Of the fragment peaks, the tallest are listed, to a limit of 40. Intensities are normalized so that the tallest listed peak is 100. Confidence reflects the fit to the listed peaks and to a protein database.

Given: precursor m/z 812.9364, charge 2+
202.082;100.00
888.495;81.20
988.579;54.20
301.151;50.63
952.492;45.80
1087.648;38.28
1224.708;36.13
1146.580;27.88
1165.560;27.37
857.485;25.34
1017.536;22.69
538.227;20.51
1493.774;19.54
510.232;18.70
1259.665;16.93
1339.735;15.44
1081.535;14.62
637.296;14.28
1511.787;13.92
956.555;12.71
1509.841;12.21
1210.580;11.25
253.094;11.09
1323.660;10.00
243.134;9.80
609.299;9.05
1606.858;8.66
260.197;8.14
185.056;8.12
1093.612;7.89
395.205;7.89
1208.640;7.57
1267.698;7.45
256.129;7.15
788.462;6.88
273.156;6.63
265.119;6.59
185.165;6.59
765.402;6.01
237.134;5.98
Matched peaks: 988.579 y9, 1087.648 y10, 1224.708 y11, 1165.560 b11, 538.227 b5, 1493.774 b14, 510.232 a5, 1339.735 y12, 637.296 b6, 1509.841 y14, 609.299 a6, 260.197 y2, 788.462 y7
Peptide matches: {"DGIDHVSIRGDLSKL": 0.99}
PTMs: none
Elemental formula: C69H117N21O24
Monoisotopic mass: 1623.8580 Da
Precursor error: +0.1 ppm
Protein: Galectin (lec-5, G5EFI4)
Protein's organism: Caenorhabditis elegans
Order not shown by the fragments: G2-I3, S7-I8, R9-D11, L12-S13

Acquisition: The sample originates from Caenorhabditis elegans. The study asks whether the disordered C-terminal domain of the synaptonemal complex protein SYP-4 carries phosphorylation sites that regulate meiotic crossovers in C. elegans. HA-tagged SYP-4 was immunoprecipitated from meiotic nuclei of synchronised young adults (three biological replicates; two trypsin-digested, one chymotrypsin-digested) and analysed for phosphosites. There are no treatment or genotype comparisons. Experimental condition: strain: syp-4::ha(ie29); gfp::cosa-1(meIs8); genotype: HA-tagged SYP-4, GFP-tagged COSA-1; material: meiotic nuclei from germline; time: young adult (48 hours after L1); medium: peptone-enriched nematode growth medium with E. coli OP50; treatment: bait: anti-HA antibody (SYP-4::HA); extract: anti-HA immunoprecipitation, in-gel digestion. Cleaved with chymotrypsin.